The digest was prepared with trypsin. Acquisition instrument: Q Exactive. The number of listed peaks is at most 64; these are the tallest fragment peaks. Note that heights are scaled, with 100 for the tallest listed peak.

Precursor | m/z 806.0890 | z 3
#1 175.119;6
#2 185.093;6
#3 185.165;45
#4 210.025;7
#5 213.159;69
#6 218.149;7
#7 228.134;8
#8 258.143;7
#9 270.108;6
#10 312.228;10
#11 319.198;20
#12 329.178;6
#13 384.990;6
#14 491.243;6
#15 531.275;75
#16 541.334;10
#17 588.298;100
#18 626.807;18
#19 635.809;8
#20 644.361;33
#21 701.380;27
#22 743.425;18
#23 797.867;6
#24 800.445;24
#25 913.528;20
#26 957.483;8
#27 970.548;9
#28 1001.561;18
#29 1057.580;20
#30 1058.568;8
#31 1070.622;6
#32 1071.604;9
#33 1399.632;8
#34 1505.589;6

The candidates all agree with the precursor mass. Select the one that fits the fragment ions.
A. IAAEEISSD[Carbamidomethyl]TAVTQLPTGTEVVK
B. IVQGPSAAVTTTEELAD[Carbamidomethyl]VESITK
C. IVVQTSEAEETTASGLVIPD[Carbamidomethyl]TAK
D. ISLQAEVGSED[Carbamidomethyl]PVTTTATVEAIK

Selected: C, IVVQTSEAEETTASGLVIPD[Carbamidomethyl]TAK. Per candidate, the matched b and y ions number 1 for A, 1 for B, 13 for C and 0 for D.

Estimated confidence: 0.85
Peak labels: y5 = 588.298, b2 = 213.159, a2 = 185.165, y6 = 701.380, y7 = 800.445, y3 = 319.198, y8 = 913.528, y10 = 1057.580, b5 = 541.334, b3 = 312.228, y9 = 970.548, b9 = 957.483, internal-VQ = 228.134, y2 = 218.149, internal-SGL = 258.143, internal-PD[Carbamidomethyl] = 270.108, y4 = 491.243, internal-VQT = 329.178